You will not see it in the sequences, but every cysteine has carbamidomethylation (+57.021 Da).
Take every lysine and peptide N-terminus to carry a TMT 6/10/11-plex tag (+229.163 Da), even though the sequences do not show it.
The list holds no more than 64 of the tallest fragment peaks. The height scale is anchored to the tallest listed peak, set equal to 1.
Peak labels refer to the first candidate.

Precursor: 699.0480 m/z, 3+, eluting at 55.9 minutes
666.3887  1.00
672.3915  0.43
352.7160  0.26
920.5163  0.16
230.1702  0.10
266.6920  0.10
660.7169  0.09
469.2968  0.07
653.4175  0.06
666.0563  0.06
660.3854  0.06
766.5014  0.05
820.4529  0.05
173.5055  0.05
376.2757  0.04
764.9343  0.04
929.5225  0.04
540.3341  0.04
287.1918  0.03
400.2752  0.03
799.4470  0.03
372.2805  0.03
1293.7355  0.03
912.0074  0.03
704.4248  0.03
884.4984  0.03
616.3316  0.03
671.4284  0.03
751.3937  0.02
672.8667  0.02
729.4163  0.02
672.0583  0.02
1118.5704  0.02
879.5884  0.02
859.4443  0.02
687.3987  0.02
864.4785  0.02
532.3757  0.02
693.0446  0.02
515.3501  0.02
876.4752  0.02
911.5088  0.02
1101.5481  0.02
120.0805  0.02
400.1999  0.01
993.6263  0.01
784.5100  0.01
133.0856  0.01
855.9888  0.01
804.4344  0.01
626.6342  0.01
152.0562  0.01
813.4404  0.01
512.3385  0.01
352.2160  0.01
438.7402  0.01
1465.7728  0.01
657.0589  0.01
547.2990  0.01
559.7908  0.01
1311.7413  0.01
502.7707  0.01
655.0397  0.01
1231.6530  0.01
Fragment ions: 376.28 -> y1; 532.38 -> y2; 266.69 -> y2^2; 704.42 -> y4; 352.72 -> y4^2; 876.48 -> y6; 438.74 -> y6^2; 502.77 -> y7^2; 1118.57 -> y8; 559.79 -> y8^2; 1231.65 -> y9; 616.33 -> y9^2; 729.42 -> y11^2; 764.93 -> y12^2; 287.19 -> b1; 400.28 -> b2; 751.39 -> b5; 864.48 -> b6; 515.35 -> y2-17; 687.40 -> y4-17; 859.44 -> y6-17; 1101.55 -> y8-17; 799.45 -> y13-98^2; 855.99 -> y14-98^2; 469.30 -> b3-98; 540.33 -> b4-98; 653.42 -> b5-98; 766.50 -> b6-98; 879.59 -> b7-98; 993.63 -> b8-98; 1293.74 -> b11-98; 1465.77 -> b13-98; 372.28 -> a2; 666.39 -> precursor-98^3; 693.04 -> precursor-18^3; 230.17 -> tag ion
Match: GIS[Phospho]ALLLNQGDGDRK
P(correct): 0.99
Modified residues: phosphorylation on S3 | Formula: C81[13C]8H154N23[15N]2O30P | Error: -0.9 ppm | Explained intensity: 65% | Cleavages seen: 12 of 14 | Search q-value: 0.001 | Source protein: Sodium/calcium exchanger 2 (SLC8A2, Q9UPR5) | Protein positions: 620-634 | Species: Homo sapiens | Neutral mass: 2094.122 Da | Residues the ladder does not order: G10-D11, G12-D13

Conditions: Sample: Homo sapiens. Recorded for this sample: material: pituitary tumour tissue; clinical group: non-functioning pituitary tumour; extract: TiO2 phosphopeptide enrichment; tmt channels: non-invasive/non-recurrent (126), invasive (127, 129), recurrent (130); fraction: bRPLC fraction 9. Digestion protease: trypsin. These are HCD spectra acquired on LTQ Orbitrap.